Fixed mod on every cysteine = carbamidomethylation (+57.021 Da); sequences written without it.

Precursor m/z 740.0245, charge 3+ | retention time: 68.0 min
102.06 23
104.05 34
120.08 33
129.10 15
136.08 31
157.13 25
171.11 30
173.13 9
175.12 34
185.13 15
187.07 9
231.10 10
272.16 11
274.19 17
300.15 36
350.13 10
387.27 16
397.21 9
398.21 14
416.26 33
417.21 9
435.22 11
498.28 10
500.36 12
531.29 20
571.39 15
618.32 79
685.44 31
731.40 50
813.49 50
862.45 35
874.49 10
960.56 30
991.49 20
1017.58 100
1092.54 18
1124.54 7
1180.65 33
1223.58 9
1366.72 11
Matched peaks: 175.12 = y1+ +R; 416.26 = y3+ +LQ; 531.29 = y4+ +D; 618.32 = y5+ +S; 731.40 = y6+ +L; 862.45 = y7+ +M; 991.49 = y8+ +E; 1092.54 = y9+ +T; 1223.58 = y10+ +M; 185.13 = b2+ +AL; 272.16 = b3+ +S; 435.22 = b4+ +Y; 417.21 = b4-H2O+; 157.13 = a2+; 231.10 = int TE; 102.06 = Imm-E; 104.05 = Imm-M; 136.08 = Imm-Y
Likeliest peptide: ALSYLQSTMMTEMLSDLQR [almost certain]
Modifications: none | Monoisotopic mass: 2217.0480 Da | Precursor mass error: +1.7 ppm | Explained intensity: 48% | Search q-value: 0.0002 | Measured neutral mass: 2217.052 Da | Order not fixed by the main ion series: A1-L2, L5-M9, L17-Q18
Probably mixed in: LGEYGFQNALIVR/2 at m/z 740.40, with 171.11 = b2+; 274.19 = y2+; 300.15 = b3+; 387.27 = y3+; 500.36 = y4+; 571.39 = y5+; 685.44 = y6+; 813.49 = y7+; 960.56 = y8+; 1017.58 = y9+; 1180.65 = y10+; 1366.72 = y12+

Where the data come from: Enzymatic digestion was performed using trypsin. Note that the instrument was Q Exactive HF-X.